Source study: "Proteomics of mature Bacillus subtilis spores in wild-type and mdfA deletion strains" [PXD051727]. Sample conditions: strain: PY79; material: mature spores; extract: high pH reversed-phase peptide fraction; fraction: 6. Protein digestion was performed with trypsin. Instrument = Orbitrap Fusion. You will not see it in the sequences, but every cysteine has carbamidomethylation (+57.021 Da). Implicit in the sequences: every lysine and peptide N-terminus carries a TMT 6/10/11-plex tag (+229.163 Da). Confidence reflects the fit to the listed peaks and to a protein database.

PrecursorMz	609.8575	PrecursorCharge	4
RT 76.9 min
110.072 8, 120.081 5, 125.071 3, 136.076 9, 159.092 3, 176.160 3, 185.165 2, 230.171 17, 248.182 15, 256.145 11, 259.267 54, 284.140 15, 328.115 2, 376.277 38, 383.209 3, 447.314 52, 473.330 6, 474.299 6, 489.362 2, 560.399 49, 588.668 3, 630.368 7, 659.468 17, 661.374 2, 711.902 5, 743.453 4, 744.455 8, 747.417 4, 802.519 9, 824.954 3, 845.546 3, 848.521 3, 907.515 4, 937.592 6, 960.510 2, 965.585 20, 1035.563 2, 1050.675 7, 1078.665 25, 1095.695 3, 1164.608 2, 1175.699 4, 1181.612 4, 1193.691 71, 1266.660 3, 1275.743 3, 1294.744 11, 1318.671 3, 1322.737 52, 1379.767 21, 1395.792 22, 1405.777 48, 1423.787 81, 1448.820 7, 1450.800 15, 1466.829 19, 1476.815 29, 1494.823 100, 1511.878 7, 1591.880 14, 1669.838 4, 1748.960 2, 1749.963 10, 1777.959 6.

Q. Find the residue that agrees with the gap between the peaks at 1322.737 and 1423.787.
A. A gap of 101.050 fits threonine (T), residue mass 101.048.

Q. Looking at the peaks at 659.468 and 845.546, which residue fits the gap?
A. Peak-to-peak difference 186.078; matches tryptophan (W), residue mass 186.079.

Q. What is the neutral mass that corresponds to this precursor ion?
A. The expression (m/z − 1.00728) × 4 evaluates to 2435.401 Da.

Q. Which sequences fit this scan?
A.
- TNKYIDETAPWVLAK | 0.99

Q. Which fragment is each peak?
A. immonium Y = 136.08 | immonium W = 159.09 | cleaved tag = 230.17 | internal-PW-CO = 256.15 | internal-PW = 284.14 | y1 = 376.28 | internal-PWV = 383.21 | y2 = 447.31 | y3 = 560.40 | y4 = 659.47 | b3 = 802.52 | y5 = 845.55 | a4 = 937.59 | b4 = 965.59 | a5 = 1050.68 | b5 = 1078.67 | b6 = 1193.69 | a7 = 1294.74 | b7 = 1322.74 | a8 = 1395.79 | b8-H2O = 1405.78 | b8 = 1423.79 | a9 = 1466.83 | b9-H2O = 1476.82 | b9 = 1494.82 | b10 = 1591.88 | a11 = 1749.96 | b11 = 1777.96